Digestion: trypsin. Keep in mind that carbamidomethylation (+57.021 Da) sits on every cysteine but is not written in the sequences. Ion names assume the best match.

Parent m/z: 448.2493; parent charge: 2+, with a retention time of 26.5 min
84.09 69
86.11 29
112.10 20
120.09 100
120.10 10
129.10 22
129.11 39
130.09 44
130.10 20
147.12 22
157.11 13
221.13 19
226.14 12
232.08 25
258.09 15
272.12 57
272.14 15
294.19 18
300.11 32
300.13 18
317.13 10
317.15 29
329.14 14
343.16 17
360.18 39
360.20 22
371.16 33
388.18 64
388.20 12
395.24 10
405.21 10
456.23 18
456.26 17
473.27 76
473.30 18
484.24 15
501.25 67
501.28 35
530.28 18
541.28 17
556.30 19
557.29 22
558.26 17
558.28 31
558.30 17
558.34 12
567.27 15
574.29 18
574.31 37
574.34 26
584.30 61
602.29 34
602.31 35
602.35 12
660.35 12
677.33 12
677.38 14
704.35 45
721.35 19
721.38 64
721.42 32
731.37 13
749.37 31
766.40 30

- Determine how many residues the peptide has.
  7 residues long.

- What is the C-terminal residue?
  Lysine (K)

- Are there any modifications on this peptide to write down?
  No modifications to list.

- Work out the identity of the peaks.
  y3 395.24, b2 317.13, b3 388.18, b4 501.25, b5 602.31, b6 749.37, y6-H2O 721.38, b2-NH3 300.11, b4-NH3 484.24, b5-H2O 584.30, b6-H2O 731.37, a1 129.11, a3 360.18, a4 473.27, a5 574.31

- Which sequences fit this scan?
  RCALTFK, probability 90%

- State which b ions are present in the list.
  b2, b3, b4, b5 and b6.

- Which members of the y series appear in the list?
  y3.

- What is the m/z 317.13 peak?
  The peak at m/z 317.13 is b2: the first 2 residues (RC), charge 1+.

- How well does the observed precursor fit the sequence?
  The error is +10.6 ppm relative to the theoretical m/z of 448.2446.